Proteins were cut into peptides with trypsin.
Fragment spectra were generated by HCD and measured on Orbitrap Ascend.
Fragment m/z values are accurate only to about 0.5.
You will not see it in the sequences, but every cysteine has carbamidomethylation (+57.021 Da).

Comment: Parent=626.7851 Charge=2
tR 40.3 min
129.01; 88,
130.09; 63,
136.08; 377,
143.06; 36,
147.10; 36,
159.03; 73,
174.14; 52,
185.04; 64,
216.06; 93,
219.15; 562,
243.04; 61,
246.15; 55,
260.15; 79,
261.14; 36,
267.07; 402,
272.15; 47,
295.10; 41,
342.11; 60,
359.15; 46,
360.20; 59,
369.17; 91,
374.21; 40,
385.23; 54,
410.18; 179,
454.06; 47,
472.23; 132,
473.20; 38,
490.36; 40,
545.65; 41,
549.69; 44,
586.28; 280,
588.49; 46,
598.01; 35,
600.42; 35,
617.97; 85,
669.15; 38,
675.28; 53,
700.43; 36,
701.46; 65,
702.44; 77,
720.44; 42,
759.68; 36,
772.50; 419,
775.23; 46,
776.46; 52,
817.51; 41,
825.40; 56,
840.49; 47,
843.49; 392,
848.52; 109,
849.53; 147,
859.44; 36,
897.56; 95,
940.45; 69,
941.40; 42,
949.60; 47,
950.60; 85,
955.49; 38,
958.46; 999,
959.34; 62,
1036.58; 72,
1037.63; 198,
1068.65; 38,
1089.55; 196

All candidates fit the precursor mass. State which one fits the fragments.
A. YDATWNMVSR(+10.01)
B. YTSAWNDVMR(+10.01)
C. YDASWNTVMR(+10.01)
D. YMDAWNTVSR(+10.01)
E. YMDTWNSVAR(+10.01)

Answer: D
Compare the matched b and y ions: 5 for A, 4 for B, 4 for C, 12 for D and 8 for E.

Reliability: high
Peak labels: 159.03 imm. W, 185.04 y1, 267.07 a2, 272.15 y2, 295.10 b2, 410.18 b3, 472.23 y4, 473.20 y4 isotope, 586.28 y5, 617.97 p-H2O++, 772.50 y6, 825.40 y7-H2O, 843.49 y7, 940.45 y8-H2O, 958.46 y8, 959.34 y8 isotope, 1089.55 y9